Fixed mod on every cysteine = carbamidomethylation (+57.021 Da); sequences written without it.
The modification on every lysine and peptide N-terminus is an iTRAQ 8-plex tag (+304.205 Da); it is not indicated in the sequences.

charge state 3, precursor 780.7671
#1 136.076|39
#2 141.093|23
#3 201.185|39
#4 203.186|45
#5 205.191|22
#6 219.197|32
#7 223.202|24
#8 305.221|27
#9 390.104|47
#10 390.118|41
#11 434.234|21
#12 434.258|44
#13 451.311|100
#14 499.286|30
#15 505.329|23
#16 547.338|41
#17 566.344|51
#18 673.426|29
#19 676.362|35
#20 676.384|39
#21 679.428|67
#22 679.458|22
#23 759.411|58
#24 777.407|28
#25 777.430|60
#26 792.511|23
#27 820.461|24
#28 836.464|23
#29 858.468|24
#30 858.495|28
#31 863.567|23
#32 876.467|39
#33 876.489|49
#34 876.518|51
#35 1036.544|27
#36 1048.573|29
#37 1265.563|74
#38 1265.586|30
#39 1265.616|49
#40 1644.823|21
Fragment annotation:
- y1, 451.31
- y3, 679.43
- b4, 777.43
- b4-H2O, 759.41
- y2, 566.34
- b5, 876.49
- CND internal, 390.10
- b1, 434.26
- b2, 547.34
- b3, 676.38
- b8, 1265.59
- b5-H2O, 858.50
- b6, 1036.54
- y4, 792.51
- y5, 863.57
- b12-NH3, 1644.82
Peptide candidates:
  ELETVCNDVLALLDK: 0.99
PTMs: only the fixed ones; Chemical formula: C88[13C]14H174N24[15N]2O33S; Precursor mass error: -3.1 ppm; Bond coverage: 12 of 14; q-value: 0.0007; Protein: 14-3-3 domain-containing protein (YWHAH, A0ABI7YRY9); Protein positions: 96-110; Taxon: Felis catus; Measured neutral mass: 2339.279 Da

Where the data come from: Source species: Felis catus. Recorded for this sample: time: 7 days post-infection. The proteins underwent trypsin digestion. Which instrument? TripleTOF 5600.